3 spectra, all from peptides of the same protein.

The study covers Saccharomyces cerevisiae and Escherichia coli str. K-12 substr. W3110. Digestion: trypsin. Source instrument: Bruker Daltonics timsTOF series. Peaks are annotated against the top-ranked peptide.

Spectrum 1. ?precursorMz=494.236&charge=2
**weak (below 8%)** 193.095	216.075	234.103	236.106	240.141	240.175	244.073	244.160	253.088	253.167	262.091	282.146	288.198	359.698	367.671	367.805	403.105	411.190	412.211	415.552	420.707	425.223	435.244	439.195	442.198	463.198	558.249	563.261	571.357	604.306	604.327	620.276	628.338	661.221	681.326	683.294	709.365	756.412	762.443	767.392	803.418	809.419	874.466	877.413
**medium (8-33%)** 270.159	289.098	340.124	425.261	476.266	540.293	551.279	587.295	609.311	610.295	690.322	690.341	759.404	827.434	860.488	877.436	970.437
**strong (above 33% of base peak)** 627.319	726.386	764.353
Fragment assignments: y5+ 627.319, y6+ 726.386, y7+ 827.434, y5-NH3+ 610.295, y3+ 425.261, internal SDH 340.124, y4+ 540.293, y5-H2O+ 609.311, y2+ 288.198, y7-H2O+ 809.419, y6-NH3+ 709.365, b2-H2O+ 244.073, internal VSDH 439.195
Top hit: C(+57.02)TVSDHIR (near certain, 99%)

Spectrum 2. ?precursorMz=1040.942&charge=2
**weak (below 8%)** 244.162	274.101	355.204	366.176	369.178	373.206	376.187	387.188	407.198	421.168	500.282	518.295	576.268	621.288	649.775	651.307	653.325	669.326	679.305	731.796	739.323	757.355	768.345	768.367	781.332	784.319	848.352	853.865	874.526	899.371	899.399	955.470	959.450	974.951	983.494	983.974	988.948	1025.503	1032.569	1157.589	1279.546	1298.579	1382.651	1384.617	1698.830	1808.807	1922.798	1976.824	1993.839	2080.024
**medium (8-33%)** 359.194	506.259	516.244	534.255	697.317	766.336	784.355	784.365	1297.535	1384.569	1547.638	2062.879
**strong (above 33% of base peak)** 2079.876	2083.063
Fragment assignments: b6+ 697.317, y11+ 1297.535, b5+ 534.255, y12+ 1384.569, a4+ 359.194, y4+ 506.259, y13+ 1547.638, b7-H2O+ 766.336, b7+ 784.355, b5-H2O+ 516.244, b6-H2O+ 679.305, y5+ 621.288, y7+ 899.399, y3+ 407.198, b3+ 274.101, b4+ 387.188, y16+ 1922.798, internal DLF 376.187, a6+ 669.326, y6+ 768.367, y17-NH3+ 1976.824, y17+ 1993.839, y11-H2O+ 1279.546, b4-H2O+ 369.178
Top hit: SADLFYSPDGEMFDVMEK (near certain, 99%)

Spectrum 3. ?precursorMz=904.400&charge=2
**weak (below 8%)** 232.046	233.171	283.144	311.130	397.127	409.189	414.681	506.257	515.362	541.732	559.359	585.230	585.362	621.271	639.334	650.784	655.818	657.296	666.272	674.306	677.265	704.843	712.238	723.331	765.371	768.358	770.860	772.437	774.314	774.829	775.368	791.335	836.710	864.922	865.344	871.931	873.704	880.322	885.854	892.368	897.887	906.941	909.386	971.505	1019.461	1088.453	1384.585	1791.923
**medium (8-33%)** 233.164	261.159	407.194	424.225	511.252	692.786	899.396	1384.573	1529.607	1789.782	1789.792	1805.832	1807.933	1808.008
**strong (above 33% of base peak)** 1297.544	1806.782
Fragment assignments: y11+ 1297.544, y12+ 1384.573, b4+ 511.252, y12++ 692.786, y7+ 899.396, b2+ 261.159, a2+ 233.164, b3+ 424.225, y13-H2O+ 1529.607, y3+ 407.194, y6+ 768.358, b8+ 909.386, y13++ 774.314, y4+ 506.257, b6+ 723.331
Top hit: LFYSPDGEMFDVMEK (near certain, 99%)

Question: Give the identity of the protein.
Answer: Purine nucleoside phosphorylase DeoD-type (deoD, P0ABP9, Escherichia coli).

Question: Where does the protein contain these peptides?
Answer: SADLFYSPDGEMFDVMEK (156-173), LFYSPDGEMFDVMEK (159-173), CTVSDHIR (201-208).

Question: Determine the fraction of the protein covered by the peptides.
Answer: Of the 239 residues in the protein, the peptides cover 26, or 11%.